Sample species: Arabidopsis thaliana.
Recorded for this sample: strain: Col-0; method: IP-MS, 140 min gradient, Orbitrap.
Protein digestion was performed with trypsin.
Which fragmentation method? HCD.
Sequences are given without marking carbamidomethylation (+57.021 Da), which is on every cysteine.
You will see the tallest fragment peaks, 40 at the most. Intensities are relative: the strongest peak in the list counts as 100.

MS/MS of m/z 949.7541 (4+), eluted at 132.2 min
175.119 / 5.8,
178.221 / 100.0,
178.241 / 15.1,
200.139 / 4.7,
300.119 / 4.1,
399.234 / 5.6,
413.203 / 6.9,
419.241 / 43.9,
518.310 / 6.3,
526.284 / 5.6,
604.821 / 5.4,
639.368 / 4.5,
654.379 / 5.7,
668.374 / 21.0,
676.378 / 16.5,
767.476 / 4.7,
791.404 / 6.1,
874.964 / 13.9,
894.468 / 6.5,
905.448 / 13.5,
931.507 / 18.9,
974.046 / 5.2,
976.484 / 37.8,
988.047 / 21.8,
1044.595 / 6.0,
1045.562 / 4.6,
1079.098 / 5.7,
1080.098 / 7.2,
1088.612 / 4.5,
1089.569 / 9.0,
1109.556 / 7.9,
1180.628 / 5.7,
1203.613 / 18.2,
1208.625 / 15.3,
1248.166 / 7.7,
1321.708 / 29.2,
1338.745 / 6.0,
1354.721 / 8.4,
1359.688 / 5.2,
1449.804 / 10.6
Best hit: RIEPTAPESQVLKPSDIILSFDGVNIANDGTVPFR - 99%
Modified residues: none; Intensity explained: 67%; Cleavages seen: 21 of 34; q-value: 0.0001; Measured neutral mass: 3794.987 Da; Order not fixed by the main ion series: R1-E3, P4-A6, P7-E8, S9-Q10, P14-D16, S20-D22, G23-V24, G30-T31, P33-F34
Annotation: 419.241 -> y3, 976.484 -> y9, 1321.708 -> b12, 988.047 -> b18 2+, 668.374 -> b6, 931.507 -> b17 2+, 1203.613 -> y11, 676.378 -> y6, 1208.625 -> b11, 874.964 -> b16 2+, 905.448 -> y8, 1449.804 -> b13, 1089.569 -> y10, 1109.556 -> b10, 413.203 -> int. PSDI, 894.468 -> b8, 518.310 -> y4, 791.404 -> y7, 1044.595 -> b19 2+, 175.119 -> y1, 1180.628 -> a11, 1079.098 -> b20-H2O 2+, 399.234 -> b3, 526.284 -> int. PSDII, 604.821 -> b11 2+, 1359.688 -> y13, 639.368 -> int. PSDIIL, 300.119 -> int. PSD